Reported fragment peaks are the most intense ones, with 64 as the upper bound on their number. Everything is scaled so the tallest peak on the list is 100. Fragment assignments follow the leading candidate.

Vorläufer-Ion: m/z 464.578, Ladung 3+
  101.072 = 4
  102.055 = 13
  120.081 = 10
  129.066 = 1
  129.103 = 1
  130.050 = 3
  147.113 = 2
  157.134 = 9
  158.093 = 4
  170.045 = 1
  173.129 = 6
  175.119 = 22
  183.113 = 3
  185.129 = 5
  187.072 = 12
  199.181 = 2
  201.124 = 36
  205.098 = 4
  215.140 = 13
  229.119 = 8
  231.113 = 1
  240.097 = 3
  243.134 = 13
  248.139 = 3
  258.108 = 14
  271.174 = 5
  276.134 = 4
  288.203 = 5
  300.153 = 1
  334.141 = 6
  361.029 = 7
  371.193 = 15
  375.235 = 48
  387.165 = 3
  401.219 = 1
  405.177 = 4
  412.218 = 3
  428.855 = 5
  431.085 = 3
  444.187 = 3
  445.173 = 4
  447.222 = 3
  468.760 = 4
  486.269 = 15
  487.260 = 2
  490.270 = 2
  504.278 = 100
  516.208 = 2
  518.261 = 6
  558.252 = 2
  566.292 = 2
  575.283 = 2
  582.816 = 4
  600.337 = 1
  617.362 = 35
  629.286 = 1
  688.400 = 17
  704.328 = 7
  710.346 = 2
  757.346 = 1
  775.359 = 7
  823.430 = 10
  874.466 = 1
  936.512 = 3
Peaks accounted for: 175.119 is y1; 288.203 is y2; 375.235 is y3; 504.278 is y4; 617.362 is y5; 688.400 is y6; 874.466 is y8; 243.134 is b2; 371.193 is b3; 518.261 is b4; 575.283 is b5; 704.328 is b6; 775.359 is b7; 158.093 is y1-17; 271.174 is y2-17; 486.269 is y4-18; 600.337 is y5-17; 566.292 is y10-18(2+); 558.252 is b5-17; 757.346 is b7-18; 215.140 is a2; 490.270 is a4; 157.134 is internal AL-28; 173.129 is internal SI-28; 183.113 is internal SI-18; 185.129 is internal AL; 187.072 is internal GE; 201.124 is internal SI; 205.098 is internal FG; 240.097 is internal EQ-18; 248.139 is internal QF-28; 258.108 is internal EQ; 276.134 is internal QF; 334.141 is internal FGE; 387.165 is internal EQF-18; 405.177 is internal EQF; 101.072 is imm. Q; 102.055 is imm. E; 120.081 is imm. F
Potential peptides:
#1 LEQFGEALESIR [99%]
Chemical formula: C61H98N16O21
Matched intensity: 85%
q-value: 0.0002
Protein's organism: Verticillium dahliae

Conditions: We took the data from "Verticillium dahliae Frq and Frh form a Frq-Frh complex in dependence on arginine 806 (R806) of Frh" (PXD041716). The sample was taken from Verticillium dahliae JR2. Conditions of this sample: strain: JR2; material: mycelium; medium: simulated xylem medium; time: 2 days; extract: GFP pull-down eluate. Protein cleavage by trypsin. Spectrometer: Q Exactive HF. The peak lists were processed by MaxQuant, which moves fragments of known charge to their 1+ m/z.